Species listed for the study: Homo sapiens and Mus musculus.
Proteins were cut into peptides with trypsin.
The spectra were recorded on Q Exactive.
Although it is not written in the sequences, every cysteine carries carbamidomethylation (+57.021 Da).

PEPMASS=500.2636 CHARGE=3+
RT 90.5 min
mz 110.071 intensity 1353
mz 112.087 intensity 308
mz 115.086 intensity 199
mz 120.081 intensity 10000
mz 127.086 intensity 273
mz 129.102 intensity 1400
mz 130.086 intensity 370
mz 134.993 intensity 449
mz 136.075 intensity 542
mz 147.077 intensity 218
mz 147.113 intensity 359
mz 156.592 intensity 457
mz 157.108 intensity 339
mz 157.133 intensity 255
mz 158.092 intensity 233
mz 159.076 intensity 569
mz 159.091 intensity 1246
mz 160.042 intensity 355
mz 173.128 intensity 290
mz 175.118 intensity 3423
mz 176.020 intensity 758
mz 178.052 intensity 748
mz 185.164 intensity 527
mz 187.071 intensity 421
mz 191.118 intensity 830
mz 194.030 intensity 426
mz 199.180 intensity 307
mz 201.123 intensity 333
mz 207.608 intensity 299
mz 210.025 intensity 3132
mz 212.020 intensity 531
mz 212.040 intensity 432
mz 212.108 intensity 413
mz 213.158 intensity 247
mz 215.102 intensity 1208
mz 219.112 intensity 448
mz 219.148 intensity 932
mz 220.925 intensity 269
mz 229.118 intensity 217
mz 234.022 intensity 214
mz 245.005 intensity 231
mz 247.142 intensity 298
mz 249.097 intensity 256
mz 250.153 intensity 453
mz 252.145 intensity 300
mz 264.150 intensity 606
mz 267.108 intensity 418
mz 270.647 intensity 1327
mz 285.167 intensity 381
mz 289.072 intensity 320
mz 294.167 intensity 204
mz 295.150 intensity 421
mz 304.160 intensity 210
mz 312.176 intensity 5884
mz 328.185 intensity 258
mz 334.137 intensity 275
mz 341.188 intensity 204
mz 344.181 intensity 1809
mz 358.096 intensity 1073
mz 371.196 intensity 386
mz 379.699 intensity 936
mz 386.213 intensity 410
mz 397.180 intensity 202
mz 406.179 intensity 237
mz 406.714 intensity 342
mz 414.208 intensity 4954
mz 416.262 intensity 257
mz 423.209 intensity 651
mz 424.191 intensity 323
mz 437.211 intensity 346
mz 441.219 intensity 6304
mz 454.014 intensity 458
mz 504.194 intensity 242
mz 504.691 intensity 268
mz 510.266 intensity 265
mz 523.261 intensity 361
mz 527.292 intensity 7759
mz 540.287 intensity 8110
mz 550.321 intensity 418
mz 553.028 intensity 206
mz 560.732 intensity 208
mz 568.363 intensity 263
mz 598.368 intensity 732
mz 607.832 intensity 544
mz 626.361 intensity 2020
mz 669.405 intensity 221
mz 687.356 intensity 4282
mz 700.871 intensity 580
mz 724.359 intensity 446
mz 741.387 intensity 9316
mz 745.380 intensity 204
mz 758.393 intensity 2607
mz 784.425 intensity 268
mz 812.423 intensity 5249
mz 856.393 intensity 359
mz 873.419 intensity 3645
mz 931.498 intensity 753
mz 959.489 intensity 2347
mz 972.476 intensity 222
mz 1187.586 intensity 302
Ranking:
1. RQELVDAFVEHR	0.99
Error: +0.1 ppm | Intensity explained: 83% | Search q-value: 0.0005 | Observed mass: 1497.769 Da | Cleavage: one end was not made by the enzyme
Assignments: y1 (175.118) | y2 (312.176) | y2++ (156.592) | y3 (441.219) | y4 (540.287) | y4++ (270.647) | y5 (687.356) | y5++ (344.181) | y6 (758.393) | y6++ (379.699) | y7 (873.419) | y7++ (437.211) | b2 (285.167) | b3 (414.208) | b3++ (207.608) | b4 (527.292) | b4++ (264.150) | b5 (626.361) | b6 (741.387) | b6++ (371.196) | b7 (812.423) | b7++ (406.714) | b8 (959.489) | y1-H2O (157.108) | y1-NH3 (158.092) | y2-H2O (294.167) | y2-NH3 (295.150) | y3-H2O (423.209) | y3-NH3 (424.191) | y3-H2O++ (212.108) | y4-NH3 (523.261) | y7-NH3 (856.393) | b3-NH3 (397.180) | b4-NH3 (510.266) | b6-NH3 (724.359) | a3 (386.213) | a5 (598.368) | a7 (784.425) | a8 (931.498) | int. DA-CO (159.076) | int. LV-CO (185.164) | int. DA (187.071) | int. AF-CO (191.118) | int. VE-CO (201.123) | int. LV (213.158) | int. VD (215.102) | int. AF (219.112) | int. FV-CO (219.148) | int. VE (229.118) | int. FV (247.142) | int. EH-H2O (249.097) | int. EH (267.108) | int. LVD (328.185) | int. DAF (334.137) | imm H (110.071) | imm R-NH3 (112.087) | imm F (120.081)